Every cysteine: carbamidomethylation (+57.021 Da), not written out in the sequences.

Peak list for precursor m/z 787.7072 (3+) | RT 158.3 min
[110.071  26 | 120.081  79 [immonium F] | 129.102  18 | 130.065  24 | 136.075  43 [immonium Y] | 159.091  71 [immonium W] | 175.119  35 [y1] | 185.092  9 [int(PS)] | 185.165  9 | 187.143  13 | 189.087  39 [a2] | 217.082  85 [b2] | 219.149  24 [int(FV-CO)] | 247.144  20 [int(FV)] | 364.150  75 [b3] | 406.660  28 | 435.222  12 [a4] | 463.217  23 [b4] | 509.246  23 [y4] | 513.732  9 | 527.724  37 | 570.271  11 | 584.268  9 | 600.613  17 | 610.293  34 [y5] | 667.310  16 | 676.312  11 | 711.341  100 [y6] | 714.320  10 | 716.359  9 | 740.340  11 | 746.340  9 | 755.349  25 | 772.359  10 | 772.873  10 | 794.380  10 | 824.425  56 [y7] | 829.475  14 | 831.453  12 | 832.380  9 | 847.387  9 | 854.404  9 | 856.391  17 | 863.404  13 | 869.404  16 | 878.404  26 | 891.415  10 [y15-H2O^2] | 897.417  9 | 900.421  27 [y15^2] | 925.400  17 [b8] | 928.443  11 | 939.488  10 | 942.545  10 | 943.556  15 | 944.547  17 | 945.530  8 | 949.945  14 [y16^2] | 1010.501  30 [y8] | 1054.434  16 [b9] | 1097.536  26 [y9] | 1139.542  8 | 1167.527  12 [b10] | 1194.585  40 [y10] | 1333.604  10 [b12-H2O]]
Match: SEFVVPDLELPSWLTTGNYR + a calcium ion in place of two protons (+37.947 Da) (site open), probability 0.90
Protein's organism: Homo sapiens | Neutral mass: 2360.100 Da

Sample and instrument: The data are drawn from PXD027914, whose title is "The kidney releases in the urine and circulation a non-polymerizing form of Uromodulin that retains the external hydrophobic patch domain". Source organism: Homo sapiens. Sample conditions: material: urine; method: Orbitrap Exploris 480, FAIMS 3 compensation voltages, 180 min gradient. Proteolytic enzyme: trypsin. Ions fragmented via HCD.